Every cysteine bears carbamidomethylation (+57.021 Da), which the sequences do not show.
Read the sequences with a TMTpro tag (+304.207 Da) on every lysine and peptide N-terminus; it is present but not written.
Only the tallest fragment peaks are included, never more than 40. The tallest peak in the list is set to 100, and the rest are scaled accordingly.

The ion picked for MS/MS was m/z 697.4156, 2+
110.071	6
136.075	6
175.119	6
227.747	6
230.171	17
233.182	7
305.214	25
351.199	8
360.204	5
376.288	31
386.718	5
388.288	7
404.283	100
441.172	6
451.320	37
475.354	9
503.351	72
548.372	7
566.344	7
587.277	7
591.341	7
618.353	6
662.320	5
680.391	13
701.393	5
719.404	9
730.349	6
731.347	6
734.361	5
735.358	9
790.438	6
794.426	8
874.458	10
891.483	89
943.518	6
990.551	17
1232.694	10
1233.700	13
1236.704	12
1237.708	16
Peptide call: VVPNNDK 0.99
Monoisotopic mass: 1392.8222 Da
Share of listed intensity explained: 68%
Protein match: Filamin-C (FLNC, Q14315)
Protein positions: 326-332
Residues whose order the peaks leave open: none
Explained peaks: 451.320 y1, 566.344 y2, 680.391 y3, 794.426 y4, 891.483 y5, 990.551 y6, 404.283 b1, 503.351 b2, 943.518 b6, 874.458 y5-NH3, 376.288 a1, 475.354 a2, 441.172 int(PNND), 305.214 cleaved tag

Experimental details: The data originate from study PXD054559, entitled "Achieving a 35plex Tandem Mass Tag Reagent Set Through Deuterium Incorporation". The sample was sourced from Homo sapiens. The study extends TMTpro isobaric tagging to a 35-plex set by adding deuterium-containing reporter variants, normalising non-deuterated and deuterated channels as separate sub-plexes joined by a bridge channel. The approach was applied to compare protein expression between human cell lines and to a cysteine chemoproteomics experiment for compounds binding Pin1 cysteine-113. Experimental condition: material: cells. Digestion: trypsin. Acquired with HCD fragmentation.